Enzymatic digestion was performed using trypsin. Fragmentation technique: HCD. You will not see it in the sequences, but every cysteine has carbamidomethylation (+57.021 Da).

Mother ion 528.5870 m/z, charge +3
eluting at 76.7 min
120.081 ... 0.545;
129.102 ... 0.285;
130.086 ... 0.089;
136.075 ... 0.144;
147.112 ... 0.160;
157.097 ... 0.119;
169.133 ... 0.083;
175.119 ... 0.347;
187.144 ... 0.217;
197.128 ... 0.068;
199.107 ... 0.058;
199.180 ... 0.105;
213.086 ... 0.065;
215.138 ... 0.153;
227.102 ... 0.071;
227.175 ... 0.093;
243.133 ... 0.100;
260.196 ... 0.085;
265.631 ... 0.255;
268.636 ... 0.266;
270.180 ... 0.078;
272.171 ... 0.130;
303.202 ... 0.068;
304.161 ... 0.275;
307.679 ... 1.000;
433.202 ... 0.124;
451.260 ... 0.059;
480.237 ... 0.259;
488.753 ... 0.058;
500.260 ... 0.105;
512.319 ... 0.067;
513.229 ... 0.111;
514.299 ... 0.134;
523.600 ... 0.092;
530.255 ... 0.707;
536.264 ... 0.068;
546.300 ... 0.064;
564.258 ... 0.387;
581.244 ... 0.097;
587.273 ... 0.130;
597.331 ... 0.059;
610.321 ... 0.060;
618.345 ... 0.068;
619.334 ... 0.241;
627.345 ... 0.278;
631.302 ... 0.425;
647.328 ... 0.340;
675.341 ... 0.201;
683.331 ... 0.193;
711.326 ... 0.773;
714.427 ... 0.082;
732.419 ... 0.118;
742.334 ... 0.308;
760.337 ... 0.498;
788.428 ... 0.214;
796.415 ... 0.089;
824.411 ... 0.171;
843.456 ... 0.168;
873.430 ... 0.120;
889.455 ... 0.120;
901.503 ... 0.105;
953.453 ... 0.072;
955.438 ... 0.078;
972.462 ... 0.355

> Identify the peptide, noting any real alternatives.
1. RM[Oxidation]PYFIETPEER (0.99)

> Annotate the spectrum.
175.119 [y1] | 304.161 [y2] | 433.202 [y3] | 530.255 [y4] | 265.631 [y4(2+)] | 631.302 [y5] | 873.430 [y7] | 564.258 [b4] | 711.326 [b5] | 824.411 [b6] | 953.453 [b7] | 513.229 [y4-NH3] | 742.334 [y6-H2O] | 500.260 [b4-CH4SO] | 647.328 [b5-CH4SO] | 889.455 [b7-CH4SO] | 536.264 [a4] | 683.331 [a5] | 796.415 [a6] | 199.107 [int. TP] | 215.138 [int. IE-CO] | 227.102 [int. PE] | 243.133 [int. IE] | 120.081 [immonium F] | 136.075 [immonium Y]

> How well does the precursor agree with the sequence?
Since the calculated m/z is 528.5889, the error works out to -3.7 ppm.

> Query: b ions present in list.
b4, b5, b6 and b7.